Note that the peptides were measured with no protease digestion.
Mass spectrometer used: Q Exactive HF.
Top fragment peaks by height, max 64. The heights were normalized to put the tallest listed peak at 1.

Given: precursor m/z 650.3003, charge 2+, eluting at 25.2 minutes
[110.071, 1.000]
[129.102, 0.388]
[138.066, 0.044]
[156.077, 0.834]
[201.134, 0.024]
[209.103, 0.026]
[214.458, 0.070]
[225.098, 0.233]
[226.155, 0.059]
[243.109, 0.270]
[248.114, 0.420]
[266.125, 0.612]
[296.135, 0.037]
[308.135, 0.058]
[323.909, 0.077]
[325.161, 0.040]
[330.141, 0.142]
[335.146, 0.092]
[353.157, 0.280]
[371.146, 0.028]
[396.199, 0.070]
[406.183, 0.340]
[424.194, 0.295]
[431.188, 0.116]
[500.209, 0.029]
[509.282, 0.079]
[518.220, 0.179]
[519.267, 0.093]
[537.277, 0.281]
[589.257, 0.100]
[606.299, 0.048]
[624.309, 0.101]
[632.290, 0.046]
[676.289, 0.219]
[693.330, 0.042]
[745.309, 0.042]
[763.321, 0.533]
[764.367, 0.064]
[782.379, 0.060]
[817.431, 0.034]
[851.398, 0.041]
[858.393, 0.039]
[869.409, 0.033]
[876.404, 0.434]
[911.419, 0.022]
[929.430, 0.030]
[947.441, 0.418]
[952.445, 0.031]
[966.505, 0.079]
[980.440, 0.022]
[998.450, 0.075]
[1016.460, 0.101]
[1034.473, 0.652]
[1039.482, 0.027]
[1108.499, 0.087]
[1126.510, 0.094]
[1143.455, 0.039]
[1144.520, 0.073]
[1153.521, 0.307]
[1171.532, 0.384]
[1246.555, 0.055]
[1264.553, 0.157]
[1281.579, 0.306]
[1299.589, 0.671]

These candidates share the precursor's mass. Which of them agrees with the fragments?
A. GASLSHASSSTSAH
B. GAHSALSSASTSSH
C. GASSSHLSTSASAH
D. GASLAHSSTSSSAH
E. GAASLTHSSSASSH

Answer: B

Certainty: almost certain, 99%
Peak annotations:
| m/z | ion |
|---|---|
| 110.071 | immonium H |
| 138.066 | y1-H2O |
| 156.077 | y1 |
| 209.103 | AH internal |
| 225.098 | y2-H2O |
| 243.109 | y2 |
| 248.114 | b3-H2O |
| 266.125 | b3 |
| 296.135 | AHS internal |
| 325.161 | a4 |
| 330.141 | y3 |
| 335.146 | b4-H2O |
| 353.157 | b4 |
| 396.199 | a5 |
| 406.183 | b5-H2O |
| 424.194 | b5 |
| 431.188 | y4 |
| 500.209 | y5-H2O |
| 509.282 | a6 |
| 518.220 | y5 |
| 519.267 | b6-H2O |
| 537.277 | b6 |
| 589.257 | y6 |
| 606.299 | b7-H2O |
| 624.309 | b7 |
| 676.289 | y7 |
| 693.330 | b8-H2O |
| 745.309 | y8-H2O |
| 763.321 | y8 |
| 764.367 | b9-H2O |
| 782.379 | b9 |
| 851.398 | b10-H2O |
| 858.393 | y9-H2O |
| 869.409 | b10 |
| 876.404 | y9 |
| 929.430 | y10-H2O |
| 947.441 | y10 |
| 952.445 | b11-H2O |
| 1016.460 | y11-H2O |
| 1034.473 | y11 |
| 1039.482 | b12-H2O |
| 1126.510 | b13-H2O |
| 1144.520 | b13 |
| 1153.521 | y12-H2O |
| 1171.532 | y12 |
| 1299.589 | precursor |